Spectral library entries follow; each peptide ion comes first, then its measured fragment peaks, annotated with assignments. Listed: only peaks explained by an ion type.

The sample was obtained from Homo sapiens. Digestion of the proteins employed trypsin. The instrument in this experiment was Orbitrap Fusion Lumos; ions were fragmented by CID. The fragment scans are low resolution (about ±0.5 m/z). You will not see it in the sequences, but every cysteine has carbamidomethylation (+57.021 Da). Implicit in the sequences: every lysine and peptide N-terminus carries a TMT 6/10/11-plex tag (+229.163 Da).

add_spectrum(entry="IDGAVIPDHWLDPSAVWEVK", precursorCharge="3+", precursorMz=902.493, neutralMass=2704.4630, mz=[376.29,475.35,572.98,574.54,667.54,685.46,686.62,724.03,779.92,781.62,790.60,791.51,798.52,799.50,848.73,877.64,889.59,958.75,1010.60,1011.50,1051.89,1116.40,1144.65,1145.67,1147.61,1166.00,1259.67,1260.66,1372.85,1373.73,1561.75,1562.73], intensity=[5.4,5.1,3.6,15.4,22.4,7.4,4.0,22.8,4.8,100.0,19.1,7.3,25.3,9.9,4.5,3.3,5.5,18.6,7.3,4.9,8.5,8.1,49.0,35.4,6.6,9.4,16.1,11.6,10.2,6.1,3.1,2.9], annotation=["y1+","y2+","y8++","b9++","b10++","b5+","b5+ isotope","b11++","y11++","b12++","y4+","y4+ isotope","b6+","b6+ isotope","y12++","b7-H2O+","y5+","b16++","b8+","b8+ isotope","b17++ or y16-H2O++","b18++ or y18-NH3++","y8+","y8+ isotope","b9+","b19++","y9+","y9+ isotope","y10+","y10+ isotope","b12+","b12+ isotope"])
How sure: high